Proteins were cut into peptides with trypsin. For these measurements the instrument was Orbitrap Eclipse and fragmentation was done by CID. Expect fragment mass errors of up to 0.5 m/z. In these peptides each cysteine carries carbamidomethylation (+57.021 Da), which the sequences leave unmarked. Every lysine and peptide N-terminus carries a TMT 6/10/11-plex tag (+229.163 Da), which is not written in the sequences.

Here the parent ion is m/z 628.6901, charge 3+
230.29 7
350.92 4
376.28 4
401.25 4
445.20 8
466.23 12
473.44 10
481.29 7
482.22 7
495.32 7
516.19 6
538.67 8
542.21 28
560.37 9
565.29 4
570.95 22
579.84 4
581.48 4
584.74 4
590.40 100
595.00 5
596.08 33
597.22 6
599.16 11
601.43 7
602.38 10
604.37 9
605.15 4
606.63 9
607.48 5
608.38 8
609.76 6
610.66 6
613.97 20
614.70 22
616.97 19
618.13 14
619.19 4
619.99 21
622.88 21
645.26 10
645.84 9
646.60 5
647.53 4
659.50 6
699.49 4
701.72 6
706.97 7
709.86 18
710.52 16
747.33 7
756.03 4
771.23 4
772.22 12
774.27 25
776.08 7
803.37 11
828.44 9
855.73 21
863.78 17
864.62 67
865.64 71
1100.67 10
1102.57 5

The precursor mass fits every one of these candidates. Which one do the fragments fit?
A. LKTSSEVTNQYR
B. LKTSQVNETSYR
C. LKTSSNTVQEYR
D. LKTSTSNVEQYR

D, that is, LKTSTSNVEQYR. b and y ions matched: 11 for A, 7 for B, 11 for C and 14 for D.

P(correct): 99%
Annotation: [(350.92, "b2 2+"), (401.25, "b3 2+"), (466.23, "y3"), (495.32, "b5 2+"), (542.21, "y9 2+"), (596.08, "b7 2+"), (622.88, "precursor-H2O 3+"), (645.26, "b8 2+"), (709.86, "b9 2+"), (774.27, "b10 2+"), (855.73, "b11 2+")]